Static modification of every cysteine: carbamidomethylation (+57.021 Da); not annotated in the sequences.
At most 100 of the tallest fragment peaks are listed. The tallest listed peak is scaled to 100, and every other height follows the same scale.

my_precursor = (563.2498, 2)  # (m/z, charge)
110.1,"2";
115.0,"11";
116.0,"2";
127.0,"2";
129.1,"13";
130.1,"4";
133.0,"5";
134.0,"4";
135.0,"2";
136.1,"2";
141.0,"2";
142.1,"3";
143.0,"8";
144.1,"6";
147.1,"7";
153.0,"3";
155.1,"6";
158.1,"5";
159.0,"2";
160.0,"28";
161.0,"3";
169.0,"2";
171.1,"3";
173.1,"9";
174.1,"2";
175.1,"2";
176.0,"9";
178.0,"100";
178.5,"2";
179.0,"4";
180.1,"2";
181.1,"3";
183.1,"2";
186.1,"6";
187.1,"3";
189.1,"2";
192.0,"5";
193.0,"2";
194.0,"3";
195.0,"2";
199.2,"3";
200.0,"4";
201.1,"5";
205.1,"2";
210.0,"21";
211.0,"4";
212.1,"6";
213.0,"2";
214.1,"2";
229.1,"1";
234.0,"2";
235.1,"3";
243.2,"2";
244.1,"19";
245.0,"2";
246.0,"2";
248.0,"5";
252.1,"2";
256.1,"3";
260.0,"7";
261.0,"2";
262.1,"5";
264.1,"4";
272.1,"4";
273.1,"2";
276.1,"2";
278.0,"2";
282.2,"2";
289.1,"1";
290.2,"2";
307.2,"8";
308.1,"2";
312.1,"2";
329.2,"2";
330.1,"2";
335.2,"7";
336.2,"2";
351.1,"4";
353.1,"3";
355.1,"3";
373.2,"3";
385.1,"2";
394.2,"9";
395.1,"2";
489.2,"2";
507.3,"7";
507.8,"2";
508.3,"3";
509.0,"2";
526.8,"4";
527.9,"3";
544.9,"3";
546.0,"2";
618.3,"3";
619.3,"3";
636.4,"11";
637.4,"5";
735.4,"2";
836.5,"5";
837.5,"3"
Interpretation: ECTVELSCK
Probability correct: 90%
Theoretical neutral mass: 1124.4842 Da | Explained intensity: 17% | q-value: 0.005 | Measured neutral mass: 1124.485 Da | Residues the ladder does not order: E1-C2
Annotated peaks: y1-18 at 129.1 | y1 at 147.1 | a2 at 262.1 | b2-18 at 272.1 | y2 at 307.2 | b3-18 at 373.2 | y3 at 394.2 | y3 iso1 at 395.1 | y4 at 507.3 | y5-18 at 618.3 | y5 at 636.4 | y5 iso1 at 637.4 | y6 at 735.4 | y7 at 836.5 | y7 iso1 at 837.5

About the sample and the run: Digested with trypsin. For these spectra the fragmentation method was HCD. The fragment scans are low resolution (about ±0.5 m/z).